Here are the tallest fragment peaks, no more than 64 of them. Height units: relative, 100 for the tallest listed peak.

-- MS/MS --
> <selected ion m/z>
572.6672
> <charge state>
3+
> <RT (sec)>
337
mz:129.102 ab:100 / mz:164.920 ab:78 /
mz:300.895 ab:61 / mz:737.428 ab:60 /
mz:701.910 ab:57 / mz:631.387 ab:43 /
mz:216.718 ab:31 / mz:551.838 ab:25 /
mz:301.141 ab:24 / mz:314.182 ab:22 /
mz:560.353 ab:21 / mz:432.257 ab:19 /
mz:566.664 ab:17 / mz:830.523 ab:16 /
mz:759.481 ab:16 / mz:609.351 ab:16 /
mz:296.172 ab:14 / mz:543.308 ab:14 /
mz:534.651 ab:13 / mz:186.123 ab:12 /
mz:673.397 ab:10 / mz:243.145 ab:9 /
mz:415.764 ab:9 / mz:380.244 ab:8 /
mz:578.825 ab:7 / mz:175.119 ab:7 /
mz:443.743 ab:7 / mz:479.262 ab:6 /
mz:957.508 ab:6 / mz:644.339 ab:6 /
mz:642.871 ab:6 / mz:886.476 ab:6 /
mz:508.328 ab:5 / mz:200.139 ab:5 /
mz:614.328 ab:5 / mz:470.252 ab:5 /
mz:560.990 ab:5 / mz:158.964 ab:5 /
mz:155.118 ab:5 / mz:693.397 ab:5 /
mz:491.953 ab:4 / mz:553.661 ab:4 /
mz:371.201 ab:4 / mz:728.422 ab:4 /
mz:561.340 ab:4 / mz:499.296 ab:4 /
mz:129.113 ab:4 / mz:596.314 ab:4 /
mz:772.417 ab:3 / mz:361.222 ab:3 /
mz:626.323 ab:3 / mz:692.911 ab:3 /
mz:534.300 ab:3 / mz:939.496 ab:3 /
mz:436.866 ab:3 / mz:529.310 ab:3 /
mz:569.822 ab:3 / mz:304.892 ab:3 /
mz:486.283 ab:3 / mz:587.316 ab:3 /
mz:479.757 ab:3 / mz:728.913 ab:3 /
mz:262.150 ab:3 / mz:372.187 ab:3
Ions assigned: {"y1 +R": 175.119, "y2 +S": 262.150, "y3 +V": 361.222, "y4 +A": 432.257, "y5 +K": 560.353, "y6 +A": 631.387, "y7 +K": 759.481, "y7^2": 380.244, "y8 +A": 830.523, "y8^2": 415.764, "y10^2 +GK": 508.328, "y11^2 +S": 551.838, "y12^2 +D": 609.351, "y13^2 +K": 673.397, "y14^2 +G": 701.910, "y15^2 +A": 737.428, "y15^3": 491.953, "y16^3 +K": 534.651, "y17^3 +G": 553.661, "b3 +GGK": 243.145, "b4 +A": 314.182, "b5 +G": 371.201, "b6 +K": 499.296, "b7 +D": 614.328, "b10 +SGK": 886.476, "b10^2": 443.743, "b11 +A": 957.508, "b11^2": 479.262, "b12^2 +K": 543.308, "b13^2 +A": 578.825, "b14^2 +K": 642.871, "y14-H2O^2": 692.911, "y14-NH3^2": 693.397, "y15-H2O^2": 728.422, "y15-NH3^2": 728.913, "b4-H2O": 296.172, "b7-H2O": 596.314, "b11-H2O": 939.496, "b11-H2O^2": 470.252, "b12-H2O^2": 534.300, "b13-H2O^2": 569.822, "p-H2O^3": 566.664, "internal GK": 186.123, "internal KA": 200.139, "internal AGKD": 372.187, "imm(R)": 129.113}
Peptide call: GGKAGKDSGKAKAKAVSR
Chance of being right: 0.99
Chemical formula: C71H130N26O23
Theoretical neutral mass: 1714.9802 Da
Share of listed intensity explained: 60%
Cleavages seen: 16 of 17
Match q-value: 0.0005
From protein: Histone H2A (HERILL_LOCUS12911, A0A7R8V2G8)
Residues: 3-20
Protein's organism: Hermetia illucens
Precursor neutral mass: 1714.980 Da
Order taken from the database: G9-K10

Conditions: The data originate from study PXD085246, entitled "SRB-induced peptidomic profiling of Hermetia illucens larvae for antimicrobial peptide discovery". The specimen is from Hermetia illucens. Sample conditions: material: whole larvae; time: fifth-instar larvae, 24 h after challenge; treatment: untreated control; extract: 8 M urea lysate, ultrafiltration filtrate (peptides). Digestion protocol: none (no protease). The instrument in this experiment was Q Exactive HF-X; ions were fragmented by HCD.